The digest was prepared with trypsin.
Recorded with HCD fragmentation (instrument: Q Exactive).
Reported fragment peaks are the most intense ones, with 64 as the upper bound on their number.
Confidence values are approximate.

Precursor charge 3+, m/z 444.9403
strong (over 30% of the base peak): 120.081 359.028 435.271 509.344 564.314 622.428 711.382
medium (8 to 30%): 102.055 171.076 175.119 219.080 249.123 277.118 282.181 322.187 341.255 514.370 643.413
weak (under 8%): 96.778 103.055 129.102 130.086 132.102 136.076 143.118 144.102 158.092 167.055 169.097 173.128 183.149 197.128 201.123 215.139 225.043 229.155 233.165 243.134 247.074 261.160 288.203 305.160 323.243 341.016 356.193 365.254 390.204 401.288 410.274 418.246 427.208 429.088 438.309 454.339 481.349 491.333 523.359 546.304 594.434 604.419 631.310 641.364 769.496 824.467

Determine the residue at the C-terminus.
Arginine, R.

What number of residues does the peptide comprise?
11 residues in total.

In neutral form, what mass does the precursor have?
1331.799 Da; that is (m/z − 1.00728) times 3.

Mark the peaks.
102.055 = Imm-E, 120.081 = Imm-F, 158.092 = y1-17, 169.097 = internal PA, 175.119 = y1, 197.128 = internal VP, 215.139 = internal EL-28, 233.165 = internal LF-28, 243.134 = internal EL, 249.123 = internal FE-28, 261.160 = internal LF, 277.118 = internal FE, 282.181 = internal PAL, 305.160 = y2-17, 322.187 = y2, 323.243 = b3-18, 341.255 = b3, 356.193 = y5(2+), 390.204 = internal LFE, 418.246 = y3-17, 435.271 = y3, 438.309 = b4, 481.349 = a5, 491.333 = b5-18, 509.344 = b5, 546.304 = y4-18, 564.314 = y4, 594.434 = a6, 604.419 = b6-18, 622.428 = b6, 711.382 = y5, 769.496 = b7, 824.467 = y6

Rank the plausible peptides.
KLVPALFELFR, 0.99